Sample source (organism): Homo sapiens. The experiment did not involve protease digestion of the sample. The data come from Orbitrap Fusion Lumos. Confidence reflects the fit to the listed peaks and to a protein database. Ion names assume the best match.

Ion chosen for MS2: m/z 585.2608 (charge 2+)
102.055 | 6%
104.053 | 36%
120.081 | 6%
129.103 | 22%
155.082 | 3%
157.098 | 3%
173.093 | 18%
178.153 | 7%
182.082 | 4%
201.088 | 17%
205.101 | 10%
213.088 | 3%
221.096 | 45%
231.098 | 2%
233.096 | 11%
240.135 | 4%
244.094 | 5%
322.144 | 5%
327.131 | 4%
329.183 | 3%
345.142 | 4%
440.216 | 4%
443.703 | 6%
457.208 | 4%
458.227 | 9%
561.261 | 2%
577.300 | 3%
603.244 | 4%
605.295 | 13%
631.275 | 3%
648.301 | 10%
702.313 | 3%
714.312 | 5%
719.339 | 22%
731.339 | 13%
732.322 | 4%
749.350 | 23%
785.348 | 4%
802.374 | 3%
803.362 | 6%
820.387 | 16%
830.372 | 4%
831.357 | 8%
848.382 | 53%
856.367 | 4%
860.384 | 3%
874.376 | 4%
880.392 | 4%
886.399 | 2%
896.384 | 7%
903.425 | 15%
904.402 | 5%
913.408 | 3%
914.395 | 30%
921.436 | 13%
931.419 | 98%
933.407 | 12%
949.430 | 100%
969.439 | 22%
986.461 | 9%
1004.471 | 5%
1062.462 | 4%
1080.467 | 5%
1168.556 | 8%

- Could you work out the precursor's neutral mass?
  By the relation M = (m/z − 1.00728) × 2, M is 1168.507 Da.

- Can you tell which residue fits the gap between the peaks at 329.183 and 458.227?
  Difference 129.044, in line with glutamate (E) (residue mass 129.043).

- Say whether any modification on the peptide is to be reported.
  Nope.

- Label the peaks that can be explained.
  102.055: imm(E); 104.053: imm(M); 120.081: imm(F); 173.093: a2; 201.088: b2; 205.101: TM-CO internal; 213.088: ET-H2O internal; 221.096: y2; 231.098: ET internal; 233.096: TM internal; 244.094: NE internal; 322.144: y3; 327.131: NET-H2O internal; 329.183: b3; 345.142: NET internal; 440.216: b4-H2O; 458.227: b4; 577.300: a5; 605.295: b5; 702.313: b6-NH3; 719.339: b6; 820.387: a7; 830.372: b7-H2O; 831.357: b7-NH3; 848.382: b7; 921.436: a8; 931.419: b8-H2O; 949.430: b8; 969.439: y8; 1062.462: b9-H2O; 1080.467: b9

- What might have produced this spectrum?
  1. AEKEFNETMA (high, 99%)

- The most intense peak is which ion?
  m/z: 949.430 | Ion: b8 | Description: the first 8 residues (AEKEFNET), charge 1+

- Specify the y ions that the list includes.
  y2, y3 and y8.

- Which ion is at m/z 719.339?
  That's b6 at m/z 719.339, in other words the first 6 residues (AEKEFN), charge 1+.